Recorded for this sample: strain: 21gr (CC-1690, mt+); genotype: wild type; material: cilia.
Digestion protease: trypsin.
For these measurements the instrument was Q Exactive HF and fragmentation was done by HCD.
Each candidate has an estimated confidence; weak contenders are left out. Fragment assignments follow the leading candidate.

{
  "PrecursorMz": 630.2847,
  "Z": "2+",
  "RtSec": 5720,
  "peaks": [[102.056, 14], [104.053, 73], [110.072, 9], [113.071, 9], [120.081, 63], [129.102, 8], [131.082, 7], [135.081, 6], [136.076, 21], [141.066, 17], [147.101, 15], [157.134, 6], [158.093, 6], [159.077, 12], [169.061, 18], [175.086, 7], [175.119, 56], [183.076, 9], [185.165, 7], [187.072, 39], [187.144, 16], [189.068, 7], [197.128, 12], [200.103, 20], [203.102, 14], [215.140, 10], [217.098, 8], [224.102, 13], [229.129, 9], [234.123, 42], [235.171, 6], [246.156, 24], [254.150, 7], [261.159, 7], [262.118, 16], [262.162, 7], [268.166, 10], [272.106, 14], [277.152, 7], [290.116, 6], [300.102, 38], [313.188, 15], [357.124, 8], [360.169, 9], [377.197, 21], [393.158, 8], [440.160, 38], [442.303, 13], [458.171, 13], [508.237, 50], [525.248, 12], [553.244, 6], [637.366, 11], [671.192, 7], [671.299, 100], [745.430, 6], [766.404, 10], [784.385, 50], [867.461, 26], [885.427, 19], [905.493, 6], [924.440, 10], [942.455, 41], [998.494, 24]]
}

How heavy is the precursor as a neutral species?
From (m/z − 1.00728) × 2 we get 1258.555 Da.

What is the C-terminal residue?
R (arginine).

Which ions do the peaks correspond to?
175.119 → y1 +R
246.156 → y2 +A
377.197 → y3 +M
508.237 → y4 +M
671.299 → y5 +Y
784.385 → y6 +L
885.427 → y7 +T
942.455 → y8 +G
187.072 → b2 +EG
158.093 → y1-NH3
229.129 → y2-NH3
360.169 → y3-NH3
924.440 → y8-H2O
169.061 → b2-H2O
300.102 → b3-H2O
357.124 → b4-H2O
458.171 → b5-H2O
102.056 → a1
159.077 → a2
290.116 → a3
187.144 → int TL-CO
189.068 → int GM
197.128 → int TL-H2O
215.140 → int TL
277.152 → int LY
104.053 → immonium M
136.076 → immonium Y

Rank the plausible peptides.
EGMGTLYMMAR
Conf.: 99%
Other contenders: none found

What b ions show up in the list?
b2.

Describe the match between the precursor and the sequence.
Using the theoretical m/z of 630.2827, one obtains an error of +3.2 ppm.

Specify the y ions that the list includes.
y1, y2, y3, y4, y5, y6, y7 and y8.

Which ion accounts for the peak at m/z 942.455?
m/z 942.455 is y8: the last 8 residues (GTLYMMAR), charge 1+.